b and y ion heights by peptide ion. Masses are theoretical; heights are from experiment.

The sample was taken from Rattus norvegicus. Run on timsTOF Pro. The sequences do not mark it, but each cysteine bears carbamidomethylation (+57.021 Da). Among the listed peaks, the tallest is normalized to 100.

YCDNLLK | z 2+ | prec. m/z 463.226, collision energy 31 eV
260.197  52% y_2
373.281  95% y_3
487.324  74% y_4
553.171  68% b_4
602.351  73% y_5
762.381  100% y_6

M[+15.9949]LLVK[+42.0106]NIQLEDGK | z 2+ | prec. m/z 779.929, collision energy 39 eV
261.127  41% b_2
319.161  44% y_3
374.211  45% b_3
448.204  19% y_4
473.279  48% b_4
561.288  51% y_5
643.385  22% b_5
689.346  27% y_6
757.428  49% b_6
802.430  44% y_7
870.512  29% b_7
916.473  44% y_8
998.570  4% b_8
1086.579  100% y_9
1185.647  47% y_10
1240.697  21% b_10
1298.731  18% y_11

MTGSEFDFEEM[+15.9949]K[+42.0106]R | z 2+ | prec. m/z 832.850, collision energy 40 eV
345.224  45% y_2
377.149  33% b_4
492.260  29% y_3
506.192  46% b_5
621.302  100% y_4
653.260  52% b_6
750.345  41% y_5
768.287  79% b_7
897.413  70% y_6
915.355  32% b_8
1012.440  44% y_7
1159.509  21% y_8
1173.440  38% b_10
1288.551  17% y_9
1375.583  87% y_10
1432.605  17% y_11
1533.653  17% y_12

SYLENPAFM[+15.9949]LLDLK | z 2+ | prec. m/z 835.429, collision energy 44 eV
251.103  83% b_2
260.197  100% y_2
364.187  78% b_3
493.229  49% b_4
601.392  53% y_5
748.427  24% y_6
895.496  55% y_7
922.430  53% b_8
966.533  33% y_8
1063.586  58% y_9
1177.629  42% y_10
1306.671  41% y_11

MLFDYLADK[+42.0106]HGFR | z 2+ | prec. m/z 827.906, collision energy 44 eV
245.132  58% b_2
322.187  44% y_2
379.209  60% y_3
392.200  55% b_3
507.227  78% b_4
516.268  55% y_4
670.291  47% b_5
686.373  58% y_5
783.375  32% b_6
801.400  50% y_6
854.412  6% b_7
872.437  85% y_7
969.439  32% b_8
985.521  100% y_8
1139.544  22% b_9
1148.585  42% y_9
1263.612  36% y_10
1410.680  28% y_11
1523.764  19% y_12

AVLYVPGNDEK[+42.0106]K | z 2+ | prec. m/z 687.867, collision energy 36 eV
284.197  19% b_3
317.218  23% y_2
446.261  15% y_3
447.260  40% b_4
546.329  16% b_5
561.288  12% y_4
675.331  13% y_5
732.352  6% y_6
829.405  100% y_7
928.473  28% y_8
929.473  8% b_9
1091.537  17% y_9
1204.621  8% y_10
1228.621  7% b_11

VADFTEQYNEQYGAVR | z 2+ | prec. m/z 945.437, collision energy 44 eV
402.246  15% y_4
433.208  51% b_4
534.256  33% b_5
565.309  46% y_5
663.298  100% b_6
693.368  33% y_6
791.357  39% b_7
822.410  22% y_7
936.453  30% y_8
954.420  29% b_8
1099.517  23% y_9
1227.575  18% y_10
1325.564  28% b_11
1356.618  22% y_11
1457.666  19% y_12

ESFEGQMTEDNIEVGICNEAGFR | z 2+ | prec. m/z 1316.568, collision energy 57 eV
379.209  69% y_3
450.246  56% y_4
493.193  43% b_4
579.289  83% y_5
678.273  32% b_6
693.331  86% y_6
809.313  61% b_7
853.362  48% y_7
910.361  50% b_8
966.446  50% y_8
1023.468  25% y_9
1122.536  100% y_10
1251.579  82% y_11
1478.706  12% y_13

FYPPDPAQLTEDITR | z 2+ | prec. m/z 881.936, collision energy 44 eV
311.139  70% b_2
389.251  100% y_3
504.278  23% y_4
717.324  25% b_6
734.368  35% y_6
847.452  25% y_7
975.511  37% y_8
1046.548  6% y_9
1143.600  19% y_10
1258.627  8% y_11
1355.680  50% y_12
1452.733  26% y_13

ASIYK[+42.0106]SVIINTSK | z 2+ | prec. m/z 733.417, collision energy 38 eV
272.160  76% b_3
335.193  100% y_3
435.224  54% b_4
449.235  37% y_4
562.320  33% y_5
605.329  62% b_5
675.404  75% y_6
692.361  58% b_6
774.472  43% y_7
791.430  32% b_7
861.504  65% y_8
904.514  9% b_8
1031.609  99% y_9
1194.673  25% y_10